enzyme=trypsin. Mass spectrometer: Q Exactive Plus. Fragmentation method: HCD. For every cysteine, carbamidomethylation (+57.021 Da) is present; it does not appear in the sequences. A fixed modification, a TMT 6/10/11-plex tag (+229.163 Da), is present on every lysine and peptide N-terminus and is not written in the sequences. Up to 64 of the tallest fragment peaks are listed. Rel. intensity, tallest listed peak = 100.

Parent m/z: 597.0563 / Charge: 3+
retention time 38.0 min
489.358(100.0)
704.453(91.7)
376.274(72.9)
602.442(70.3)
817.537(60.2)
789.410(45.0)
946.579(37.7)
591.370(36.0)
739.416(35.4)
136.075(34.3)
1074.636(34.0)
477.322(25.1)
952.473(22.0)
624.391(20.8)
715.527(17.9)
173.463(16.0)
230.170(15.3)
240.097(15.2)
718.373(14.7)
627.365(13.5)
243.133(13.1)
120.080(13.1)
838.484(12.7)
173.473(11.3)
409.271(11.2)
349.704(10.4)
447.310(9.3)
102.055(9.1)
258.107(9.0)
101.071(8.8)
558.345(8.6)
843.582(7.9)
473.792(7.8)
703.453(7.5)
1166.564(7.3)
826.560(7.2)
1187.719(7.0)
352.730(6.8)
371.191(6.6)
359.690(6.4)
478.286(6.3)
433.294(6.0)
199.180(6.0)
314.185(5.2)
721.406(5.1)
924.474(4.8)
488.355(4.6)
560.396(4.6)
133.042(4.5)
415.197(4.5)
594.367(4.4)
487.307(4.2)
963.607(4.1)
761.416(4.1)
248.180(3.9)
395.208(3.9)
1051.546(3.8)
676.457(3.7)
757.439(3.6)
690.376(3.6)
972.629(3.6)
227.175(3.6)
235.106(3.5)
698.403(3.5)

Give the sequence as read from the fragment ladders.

Neutral precursor mass: 1788.147 Da, from m/z 597.0563 at charge 3+.

y series, read from the C-terminus, beginning at water plus a proton (19.018):
y1 376.274: +357.256 = K(+229.16)
y2 489.358: +113.084 = L/I
y3 602.442: +113.084 = L/I
y4 715.527: +113.085 = L/I
y5 843.582: +128.055 = Q
y6 972.629: +129.047 = E
MH+ exceeds the last y ion by 816.53, corresponding to a gap of unknown composition

b fragments, read from the N-terminus, starting with one proton (1.007):
b2 478.286: +477.279 = a mass that would fit F + T, after taking off the terminal +229.16
b3 591.370: +113.084 = L/I
b4 704.453: +113.083 = L/I
b5 817.537: +113.084 = L/I
b6 946.579: +129.042 = E
b7 1074.636: +128.057 = Q
b8 1187.719: +113.083 = L/I
Final b -> MH+ less water: 583.42 = a gap of unknown composition

So far the sequence reads {477.279}LLLEQLLLK, with masses in place of the unread parts. I and L are not distinguished.

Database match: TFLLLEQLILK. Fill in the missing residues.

[TMT6plex]-TF accounts for the 477.279 gap (calc. 477.279).
Total: 1788.153 Da calculated, 1788.147 Da from the precursor.

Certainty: near certain, 99%
Fragment ions:
376.274,y1
489.358,y2
602.442,y3
715.527,y4
843.582,y5
972.629,y6
478.286,b2
591.370,b3
704.453,b4
817.537,b5
946.579,b6
1074.636,b7
1187.719,b8
826.560,y5-NH3
676.457,a4
199.180,internal-LL-CO
227.175,internal-LL
240.097,internal-EQ-H2O
243.133,internal-LE
258.107,internal-EQ
371.191,internal-LEQ
101.071,Imm-Q
102.055,Imm-E
120.080,Imm-F
230.170,intact tag
Probably mixed in: SLGACAYVDFTK, 3+, precursor 597.32. Ions: y2 477.322, b3 487.307, b4 558.345, y3 624.391, b5 718.373, y4 739.416, b6 789.410, y5 838.484, b7 952.473, b8 1051.546, b9 1166.564